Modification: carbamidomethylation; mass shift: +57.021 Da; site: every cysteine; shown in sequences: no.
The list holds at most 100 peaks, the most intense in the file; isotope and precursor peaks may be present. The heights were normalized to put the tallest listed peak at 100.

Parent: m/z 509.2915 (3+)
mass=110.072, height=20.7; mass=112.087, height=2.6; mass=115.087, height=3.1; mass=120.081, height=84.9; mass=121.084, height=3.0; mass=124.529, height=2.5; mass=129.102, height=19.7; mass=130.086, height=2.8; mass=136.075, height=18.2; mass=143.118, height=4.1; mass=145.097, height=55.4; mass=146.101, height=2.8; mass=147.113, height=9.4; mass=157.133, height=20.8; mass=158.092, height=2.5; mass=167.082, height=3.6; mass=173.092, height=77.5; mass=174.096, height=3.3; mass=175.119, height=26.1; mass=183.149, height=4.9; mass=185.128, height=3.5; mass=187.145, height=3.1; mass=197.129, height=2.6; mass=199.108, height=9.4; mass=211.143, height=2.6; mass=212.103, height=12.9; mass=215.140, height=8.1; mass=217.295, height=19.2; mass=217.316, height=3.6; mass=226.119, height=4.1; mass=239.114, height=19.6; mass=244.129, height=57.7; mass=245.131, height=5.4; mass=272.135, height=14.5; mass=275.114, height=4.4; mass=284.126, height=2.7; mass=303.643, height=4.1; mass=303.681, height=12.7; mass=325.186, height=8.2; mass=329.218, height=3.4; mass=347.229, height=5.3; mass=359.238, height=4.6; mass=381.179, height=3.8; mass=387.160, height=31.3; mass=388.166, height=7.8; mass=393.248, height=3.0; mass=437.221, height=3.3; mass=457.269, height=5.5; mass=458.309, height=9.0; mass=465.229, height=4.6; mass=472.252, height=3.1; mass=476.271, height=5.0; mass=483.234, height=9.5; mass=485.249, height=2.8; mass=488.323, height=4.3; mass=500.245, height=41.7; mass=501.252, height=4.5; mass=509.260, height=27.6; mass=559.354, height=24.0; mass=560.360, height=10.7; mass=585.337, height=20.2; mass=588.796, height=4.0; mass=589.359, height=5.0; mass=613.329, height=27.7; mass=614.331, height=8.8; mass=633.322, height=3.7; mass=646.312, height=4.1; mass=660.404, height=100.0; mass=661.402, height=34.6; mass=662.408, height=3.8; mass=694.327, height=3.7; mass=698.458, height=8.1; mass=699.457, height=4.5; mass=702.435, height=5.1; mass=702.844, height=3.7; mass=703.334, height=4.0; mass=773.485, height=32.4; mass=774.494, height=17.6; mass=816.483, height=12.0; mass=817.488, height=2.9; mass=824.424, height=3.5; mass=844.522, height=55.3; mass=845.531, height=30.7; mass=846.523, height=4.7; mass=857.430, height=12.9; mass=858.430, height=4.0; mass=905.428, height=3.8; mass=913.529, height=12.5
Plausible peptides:
* RN(deam)DLIPNLLETVK (90%)
Modifications: deamidation on N2
Matched intensity: 21%
Backbone bonds with an ion: 10 of 12
Protein: LemA family protein (lemA, Q93D94)
Protein's organism: Streptococcus mutans
Neutral mass: 1524.853 Da
Residues the ladder does not order: R1-N2, T11-V12
Peaks accounted for: 112.087 Imm-R-NH3, 129.102 y1-H2O+, 130.086 y1-NH3+, 147.113 y1+, 272.135 b2+, 329.218 y3-H2O+, 347.229 y3+, 387.160 b3+, 388.166 b3+ isotope, 457.269 y8++, 472.252 a4+, 476.271 y4+, 500.245 b4+, 501.252 b4+ isotope, 585.337 a5+, 589.359 y5+, 613.329 b5+, 614.331 b5+ isotope, 702.435 y6+, 816.483 y7+, 817.488 y7+ isotope, 824.424 b7+, 913.529 y8+

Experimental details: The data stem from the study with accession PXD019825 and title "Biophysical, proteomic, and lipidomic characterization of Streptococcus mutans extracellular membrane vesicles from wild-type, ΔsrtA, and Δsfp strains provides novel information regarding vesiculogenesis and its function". The analysed material came from Streptococcus mutans serotype C. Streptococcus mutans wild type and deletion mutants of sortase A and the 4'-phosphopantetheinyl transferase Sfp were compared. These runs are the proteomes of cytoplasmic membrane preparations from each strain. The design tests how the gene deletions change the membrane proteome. Sample details: material: cytoplasmic membrane; medium: Terleckyj defined medium; genotype: wild type. Digestion: trypsin. Measurements were performed with Q Exactive HF as the instrument.